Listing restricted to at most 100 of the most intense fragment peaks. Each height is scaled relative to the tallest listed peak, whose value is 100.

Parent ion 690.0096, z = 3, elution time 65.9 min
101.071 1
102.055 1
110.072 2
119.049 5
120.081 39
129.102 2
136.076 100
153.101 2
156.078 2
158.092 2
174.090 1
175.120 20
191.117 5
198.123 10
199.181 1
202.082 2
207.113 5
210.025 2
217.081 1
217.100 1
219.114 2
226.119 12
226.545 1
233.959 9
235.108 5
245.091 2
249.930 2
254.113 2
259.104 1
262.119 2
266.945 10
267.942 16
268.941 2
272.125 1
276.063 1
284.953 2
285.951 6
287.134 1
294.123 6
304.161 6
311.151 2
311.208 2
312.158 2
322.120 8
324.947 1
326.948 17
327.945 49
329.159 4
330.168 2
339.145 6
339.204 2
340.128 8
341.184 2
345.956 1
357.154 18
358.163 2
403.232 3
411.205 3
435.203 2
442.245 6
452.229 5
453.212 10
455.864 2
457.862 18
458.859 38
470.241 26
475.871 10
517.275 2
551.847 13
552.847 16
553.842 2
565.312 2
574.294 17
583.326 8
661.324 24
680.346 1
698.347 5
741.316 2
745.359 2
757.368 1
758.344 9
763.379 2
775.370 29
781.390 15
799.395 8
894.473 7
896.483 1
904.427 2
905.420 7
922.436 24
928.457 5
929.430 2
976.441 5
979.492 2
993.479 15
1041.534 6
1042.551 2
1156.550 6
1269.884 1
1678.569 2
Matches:
- (+42.01)-QWLIDTLYAFNSGNVER (99%)
Chemical formula: C94H138N24O29
Calculated monoisotopic mass: 2067.0062 Da
Matched intensity: 60%
Taxon: Homo sapiens
Observed mass: 2067.007 Da
Peak labels: 175.120: y1; 304.161: y2; 403.232: y3; 517.275: y4; 574.294: y5; 661.324: y6; 775.370: y7; 922.436: y8; 993.479: y9; 1156.550: y10; 357.154: b2; 470.241: b3; 583.326: b4; 698.347: b5; 799.395: b6; 158.092: y1-17; 287.134: y2-17; 757.368: y7-18; 758.344: y7-17; 904.427: y8-18; 905.420: y8-17; 976.441: y9-17; 339.145: b2-18; 340.128: b2-17; 452.229: b3-18; 453.212: b3-17; 565.312: b4-18; 680.346: b5-18; 781.390: b6-18; 894.473: b7-18; 329.159: a2; 442.245: a3; 174.090: internal NS-28; 191.117: internal AF-28; 202.082: internal NS; 207.113: internal YA-28; 217.081: internal DT; 219.114: internal AF; 235.108: internal YA; 259.104: internal NSG; 262.119: internal FN; 312.158: internal IDT-18; 330.168: internal IDT; 101.071: Q immonium; 102.055: E immonium; 120.081: F immonium; 136.076: Y immonium

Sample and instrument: The sample derives from Homo sapiens. The sample: material: ejaculated spermatozoa. The peptides come from proteins digested with trypsin. Fragment ions were generated by HCD.